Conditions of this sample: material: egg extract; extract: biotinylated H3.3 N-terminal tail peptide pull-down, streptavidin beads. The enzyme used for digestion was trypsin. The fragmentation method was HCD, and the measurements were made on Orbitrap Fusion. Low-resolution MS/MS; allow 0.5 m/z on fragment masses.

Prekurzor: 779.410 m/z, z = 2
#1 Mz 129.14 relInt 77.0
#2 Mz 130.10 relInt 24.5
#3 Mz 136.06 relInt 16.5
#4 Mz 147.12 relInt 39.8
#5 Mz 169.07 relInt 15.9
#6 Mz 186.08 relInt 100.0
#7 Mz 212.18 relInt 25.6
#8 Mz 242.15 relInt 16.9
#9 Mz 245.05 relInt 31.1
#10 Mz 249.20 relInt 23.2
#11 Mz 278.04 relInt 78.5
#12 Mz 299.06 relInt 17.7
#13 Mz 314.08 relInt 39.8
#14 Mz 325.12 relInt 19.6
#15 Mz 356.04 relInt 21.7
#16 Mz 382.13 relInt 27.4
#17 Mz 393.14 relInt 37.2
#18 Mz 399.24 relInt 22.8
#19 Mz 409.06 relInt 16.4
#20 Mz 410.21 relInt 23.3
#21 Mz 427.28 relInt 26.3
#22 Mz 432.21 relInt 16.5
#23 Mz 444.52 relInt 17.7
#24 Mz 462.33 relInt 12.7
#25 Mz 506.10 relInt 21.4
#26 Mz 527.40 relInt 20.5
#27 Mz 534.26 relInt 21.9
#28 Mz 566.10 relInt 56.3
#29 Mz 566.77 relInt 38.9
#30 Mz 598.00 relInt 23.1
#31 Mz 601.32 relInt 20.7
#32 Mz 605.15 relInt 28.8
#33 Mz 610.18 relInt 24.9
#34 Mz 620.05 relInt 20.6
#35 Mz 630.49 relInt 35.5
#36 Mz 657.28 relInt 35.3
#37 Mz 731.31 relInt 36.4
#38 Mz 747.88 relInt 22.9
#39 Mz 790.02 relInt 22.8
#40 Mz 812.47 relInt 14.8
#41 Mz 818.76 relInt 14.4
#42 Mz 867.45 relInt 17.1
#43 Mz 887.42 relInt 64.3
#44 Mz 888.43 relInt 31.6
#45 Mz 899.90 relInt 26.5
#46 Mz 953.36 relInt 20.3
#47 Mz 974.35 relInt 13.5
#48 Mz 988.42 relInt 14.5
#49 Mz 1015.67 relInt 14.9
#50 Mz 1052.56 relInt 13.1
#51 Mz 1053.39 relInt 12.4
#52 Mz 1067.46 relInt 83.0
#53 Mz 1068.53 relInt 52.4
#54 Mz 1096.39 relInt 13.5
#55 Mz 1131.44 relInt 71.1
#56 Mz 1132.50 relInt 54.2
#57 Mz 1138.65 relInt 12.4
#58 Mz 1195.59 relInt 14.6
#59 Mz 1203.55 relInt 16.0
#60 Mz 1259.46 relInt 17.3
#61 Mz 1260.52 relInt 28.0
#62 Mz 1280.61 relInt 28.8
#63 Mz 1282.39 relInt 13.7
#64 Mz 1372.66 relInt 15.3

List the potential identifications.
GQIGAPM[+15.9949]PGKVIDMK - confident, 99%

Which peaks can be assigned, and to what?
129.14 [y1-H2O], 147.12 [y1], 169.07 [b2-NH3], 186.08 [b2], 278.04 [y2], 299.06 [b3], 356.04 [b4], 393.14 [y3], 399.24 [a5], 409.06 [b5-H2O], 410.21 [b5-NH3], 427.28 [b5], 444.52 [y8²⁺], 506.10 [y4 or b6-H2O], 566.10 [y10²⁺], 605.15 [y5], 630.49 [y12²⁺], 887.42 [y8], 888.43 [y8 isotope], 953.36 [b10], 1052.56 [b11], 1131.44 [y10], 1132.50 [y10 isotope], 1259.46 [y12], 1280.61 [b13], 1372.66 [y13]

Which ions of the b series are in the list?
b2, b3, b4, b5, b10, b11 and b13.

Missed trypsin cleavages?
The count is 1, after K10.

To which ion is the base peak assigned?
The ion b2 accounts for m/z 186.08: the first 2 residues (GQ), charge 1+.